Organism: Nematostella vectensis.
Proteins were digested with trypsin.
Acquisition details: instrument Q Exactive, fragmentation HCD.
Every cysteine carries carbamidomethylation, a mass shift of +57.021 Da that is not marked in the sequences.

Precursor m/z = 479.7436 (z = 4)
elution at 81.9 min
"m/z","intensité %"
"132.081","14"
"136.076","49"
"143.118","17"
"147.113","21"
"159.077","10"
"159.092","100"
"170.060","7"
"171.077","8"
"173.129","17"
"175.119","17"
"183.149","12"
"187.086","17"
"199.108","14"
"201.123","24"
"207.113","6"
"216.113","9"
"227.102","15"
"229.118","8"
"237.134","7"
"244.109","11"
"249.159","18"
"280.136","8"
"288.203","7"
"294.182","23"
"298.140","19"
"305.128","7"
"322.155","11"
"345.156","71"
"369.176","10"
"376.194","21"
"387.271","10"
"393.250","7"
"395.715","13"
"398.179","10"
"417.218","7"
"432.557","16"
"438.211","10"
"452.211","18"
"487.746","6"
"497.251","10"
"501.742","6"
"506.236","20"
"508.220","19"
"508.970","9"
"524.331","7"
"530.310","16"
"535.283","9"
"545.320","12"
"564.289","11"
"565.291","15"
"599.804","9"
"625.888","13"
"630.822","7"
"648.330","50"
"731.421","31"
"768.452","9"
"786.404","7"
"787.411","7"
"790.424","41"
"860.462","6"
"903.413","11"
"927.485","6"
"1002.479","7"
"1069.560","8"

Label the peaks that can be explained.
y1 +K at 147.113, y2 +F at 294.182, y3 +V at 393.250, y4 +H at 530.310, y6 +PY at 790.424, y6 2+ at 395.715, y7 +H at 927.485, y9 +AA at 1069.560, y9 2+ at 535.283, y10 2+ +E at 599.804, y11 2+ +P at 648.330, y11 3+ at 432.557, y13 2+ +YL at 786.404, b2 +TG at 159.077, b3 +W at 345.156, b4 +Y at 508.220, int. PE-CO at 199.108, int. GW-CO at 216.113, int. PE at 227.102, int. HV at 237.134, int. GW at 244.109, int. PEA at 298.140, int. PEAA at 369.176, int. PYHV at 497.251, int. PEAAH at 506.236, Y immonium at 136.076, W immonium at 159.092

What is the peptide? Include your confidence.
TGWYLPEAAHPYHVFK
Conf.: 0.99
Not ruled out: n/a

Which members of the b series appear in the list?
b2, b3 and b4.